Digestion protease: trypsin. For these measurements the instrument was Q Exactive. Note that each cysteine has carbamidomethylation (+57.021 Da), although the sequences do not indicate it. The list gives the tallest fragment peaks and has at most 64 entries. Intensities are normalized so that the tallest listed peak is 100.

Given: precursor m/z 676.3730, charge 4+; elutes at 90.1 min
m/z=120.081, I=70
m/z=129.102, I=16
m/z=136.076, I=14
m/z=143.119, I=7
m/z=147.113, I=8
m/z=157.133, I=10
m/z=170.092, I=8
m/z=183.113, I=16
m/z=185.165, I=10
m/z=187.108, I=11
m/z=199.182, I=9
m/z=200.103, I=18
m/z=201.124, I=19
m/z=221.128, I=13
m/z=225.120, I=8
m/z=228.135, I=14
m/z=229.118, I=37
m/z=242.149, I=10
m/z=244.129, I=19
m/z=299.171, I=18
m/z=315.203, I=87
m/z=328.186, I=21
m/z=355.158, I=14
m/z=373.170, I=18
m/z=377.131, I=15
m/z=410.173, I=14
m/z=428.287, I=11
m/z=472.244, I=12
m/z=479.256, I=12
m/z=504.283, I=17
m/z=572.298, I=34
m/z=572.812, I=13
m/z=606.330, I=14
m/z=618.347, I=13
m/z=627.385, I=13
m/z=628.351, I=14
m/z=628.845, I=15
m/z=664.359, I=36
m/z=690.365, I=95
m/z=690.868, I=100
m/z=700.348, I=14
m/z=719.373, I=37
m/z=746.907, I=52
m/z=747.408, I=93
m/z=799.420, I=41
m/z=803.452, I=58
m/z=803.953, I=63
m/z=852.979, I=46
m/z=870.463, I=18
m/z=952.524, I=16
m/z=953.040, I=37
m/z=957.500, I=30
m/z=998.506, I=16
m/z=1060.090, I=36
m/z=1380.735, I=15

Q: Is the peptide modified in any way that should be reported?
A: No, none.

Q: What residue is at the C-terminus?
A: That is lysine (K).

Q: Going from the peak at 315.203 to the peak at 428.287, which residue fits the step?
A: The observed gap, 113.084, agrees with the residue mass of leucine or isoleucine (L/I), 113.084.

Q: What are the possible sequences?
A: SGVEVLDVAQVLLGSLDHDKAQLPAK
Confidence: 99%

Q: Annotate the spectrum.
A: 129.102: y1-H2O, 147.113: y1, 200.103: int(AQ), 201.124: y2-NH3, 228.135: int(QV), 229.118: int(VE), 242.149: int(QL), 244.129: b3, 299.171: int(VAQ), 315.203: y3, 328.186: int(VEV), 355.158: b4-H2O, 373.170: b4, 428.287: y4, 472.244: b5, 504.283: y9 2+, 618.347: y11 2+, 627.385: y6, 690.365: y13 2+, 690.868: y13 2+ 13C, 700.348: b7, 746.907: y14 2+, 747.408: y14 2+ 13C, 799.420: b8, 803.452: y15 2+, 803.953: y15 2+ 13C, 852.979: y16 2+, 870.463: b9, 952.524: y18 2+, 998.506: b10

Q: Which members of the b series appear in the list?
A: b3, b4, b5, b7, b8, b9 and b10.

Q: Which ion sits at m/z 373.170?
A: That peak, m/z 373.170, is b4: the first 4 residues (SGVE), charge 1+.